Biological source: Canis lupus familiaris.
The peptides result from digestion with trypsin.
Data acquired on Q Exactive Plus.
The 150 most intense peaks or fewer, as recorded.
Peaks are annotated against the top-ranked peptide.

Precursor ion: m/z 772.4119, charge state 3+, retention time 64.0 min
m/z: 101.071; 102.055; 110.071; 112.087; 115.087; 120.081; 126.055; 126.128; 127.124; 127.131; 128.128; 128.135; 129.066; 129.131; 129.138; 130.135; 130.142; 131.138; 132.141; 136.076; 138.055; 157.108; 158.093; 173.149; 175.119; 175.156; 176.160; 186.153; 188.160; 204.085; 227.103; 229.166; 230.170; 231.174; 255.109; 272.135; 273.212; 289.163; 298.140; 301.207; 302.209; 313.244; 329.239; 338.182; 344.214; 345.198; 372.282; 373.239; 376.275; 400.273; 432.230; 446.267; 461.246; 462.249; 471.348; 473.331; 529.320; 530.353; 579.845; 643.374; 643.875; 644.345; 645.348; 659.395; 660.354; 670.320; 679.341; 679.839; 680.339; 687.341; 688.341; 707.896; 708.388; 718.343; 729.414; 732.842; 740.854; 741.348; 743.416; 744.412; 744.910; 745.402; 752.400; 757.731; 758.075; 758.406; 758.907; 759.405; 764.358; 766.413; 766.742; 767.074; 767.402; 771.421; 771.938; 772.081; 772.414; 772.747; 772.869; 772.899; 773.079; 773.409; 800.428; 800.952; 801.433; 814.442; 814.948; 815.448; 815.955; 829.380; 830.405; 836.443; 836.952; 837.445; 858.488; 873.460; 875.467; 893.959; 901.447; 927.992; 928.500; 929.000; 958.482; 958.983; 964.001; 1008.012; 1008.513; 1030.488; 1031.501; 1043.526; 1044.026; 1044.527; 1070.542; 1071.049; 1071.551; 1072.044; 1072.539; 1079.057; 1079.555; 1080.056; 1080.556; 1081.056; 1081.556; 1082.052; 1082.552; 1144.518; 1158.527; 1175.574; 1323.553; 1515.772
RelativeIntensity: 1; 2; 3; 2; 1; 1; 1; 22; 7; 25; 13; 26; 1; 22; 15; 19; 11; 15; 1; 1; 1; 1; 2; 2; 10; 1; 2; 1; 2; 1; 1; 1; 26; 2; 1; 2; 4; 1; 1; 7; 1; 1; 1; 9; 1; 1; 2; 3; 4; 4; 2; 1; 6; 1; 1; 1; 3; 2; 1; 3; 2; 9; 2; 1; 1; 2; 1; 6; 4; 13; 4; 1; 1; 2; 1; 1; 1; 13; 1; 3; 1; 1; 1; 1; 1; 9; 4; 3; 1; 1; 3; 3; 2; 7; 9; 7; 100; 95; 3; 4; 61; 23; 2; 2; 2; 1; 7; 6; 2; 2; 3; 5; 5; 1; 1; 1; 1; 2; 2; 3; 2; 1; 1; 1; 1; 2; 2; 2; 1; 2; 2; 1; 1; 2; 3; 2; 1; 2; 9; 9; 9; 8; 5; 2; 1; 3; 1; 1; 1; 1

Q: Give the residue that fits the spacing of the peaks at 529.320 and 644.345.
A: The spacing comes out at 115.025. That corresponds to aspartate (D), residue mass 115.027.

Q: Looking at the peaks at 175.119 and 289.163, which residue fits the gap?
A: gap=114.044; residue=asparagine (N); residue mass=114.043

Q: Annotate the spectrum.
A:
175.119	y1
289.163	y2
461.246	y4
687.341	y6
800.428	y7
643.374	y9^2
707.896	y10^2
743.416	y11^2
836.443	y13^2
893.959	y14^2
958.482	y15^2
1008.012	y16^2
301.207	b1
400.273	b2
529.320	b3
644.345	b4
830.405	b6
901.447	b7
1030.488	b8
758.406	b10^2
814.948	b11^2
927.992	b13^2
1071.049	b16^2
157.108	y1-H2O
158.093	y1-NH3
272.135	y2-NH3
670.320	y6-NH3
273.212	a1
372.282	a2
766.413	parent-H2O^3
766.742	parent-NH3^3
772.414	parent^3
129.066	int GA
227.103	int PE
298.140	int PEA
471.348	int K(tmt)I
101.071	imm Q
102.055	imm E
112.087	imm R-NH3
230.170	whole tag
126.128	reporter ion
127.124	reporter ion
127.131	reporter ion
128.128	reporter ion
128.135	reporter ion
129.131	reporter ion
129.138	reporter ion
130.135	reporter ion
130.142	reporter ion
131.138	reporter ion
132.141	reporter ion iso1
231.174	whole tag iso1
302.209	b1 iso1
462.249	y4 iso1
643.875	y9^2 iso1
645.348	b4 iso1
688.341	y6 iso1
758.907	b10^2 iso1
759.405	b10^2 iso2
767.074	parent-NH3^3 iso1
767.402	parent-NH3^3 iso2
772.747	parent^3 iso1
773.079	parent^3 iso2
773.409	parent^3 iso3
801.433	y7 iso1
815.448	b11^2 iso1
815.955	b11^2 iso2
836.952	y13^2 iso1
928.500	b13^2 iso1
929.000	b13^2 iso2
958.983	y15^2 iso1
1008.513	y16^2 iso1
1071.551	b16^2 iso1
1072.044	b16^2 iso2
1072.539	b16^2 iso3

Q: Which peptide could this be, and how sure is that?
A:
- (tmt)-AVEDEGAEQK(tmt)IPEATNR	0.99

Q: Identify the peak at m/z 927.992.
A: The signal at m/z 927.992 corresponds to b13^2, namely the first 13 residues (AVEDEGAEQKIPE), charge 2+.